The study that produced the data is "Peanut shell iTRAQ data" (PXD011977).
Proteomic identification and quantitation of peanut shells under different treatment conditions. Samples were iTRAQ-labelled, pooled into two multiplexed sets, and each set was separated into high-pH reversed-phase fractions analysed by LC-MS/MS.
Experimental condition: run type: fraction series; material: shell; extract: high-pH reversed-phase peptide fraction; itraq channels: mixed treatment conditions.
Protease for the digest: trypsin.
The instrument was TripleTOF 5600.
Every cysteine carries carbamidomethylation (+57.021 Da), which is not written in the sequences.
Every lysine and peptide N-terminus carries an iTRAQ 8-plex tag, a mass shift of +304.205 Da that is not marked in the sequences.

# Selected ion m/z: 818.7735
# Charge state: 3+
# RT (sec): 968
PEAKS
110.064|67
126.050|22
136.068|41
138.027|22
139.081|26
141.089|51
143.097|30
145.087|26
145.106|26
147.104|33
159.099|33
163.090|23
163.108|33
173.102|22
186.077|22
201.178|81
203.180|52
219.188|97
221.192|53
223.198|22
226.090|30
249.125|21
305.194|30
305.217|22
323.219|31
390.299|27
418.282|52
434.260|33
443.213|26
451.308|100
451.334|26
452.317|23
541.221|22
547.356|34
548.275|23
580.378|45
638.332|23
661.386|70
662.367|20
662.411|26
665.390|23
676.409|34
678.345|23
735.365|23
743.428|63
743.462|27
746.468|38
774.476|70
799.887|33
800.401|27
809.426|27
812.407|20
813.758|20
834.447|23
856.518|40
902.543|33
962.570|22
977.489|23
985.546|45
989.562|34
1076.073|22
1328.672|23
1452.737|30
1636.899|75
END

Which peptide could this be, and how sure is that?
IENLQSHDNNEIYEK [0.98]

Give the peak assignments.
305.217: tag ion, 390.299: a1, 661.386: b3, 678.345: b9²⁺, 735.365: b10²⁺, 743.428: y3, 774.476: b4, 799.887: b11²⁺, 856.518: y4, 902.543: b5, 985.546: y5, 989.562: b6, 1328.672: y8, 1452.737: b10-NH3

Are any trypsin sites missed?
The peptide contains none.

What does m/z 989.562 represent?
Peak at m/z 989.562, assigned b6: the first 6 residues (IENLQS), charge 1+.

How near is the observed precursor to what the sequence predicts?
Theoretical m/z 818.7622; mass error +13.8 ppm.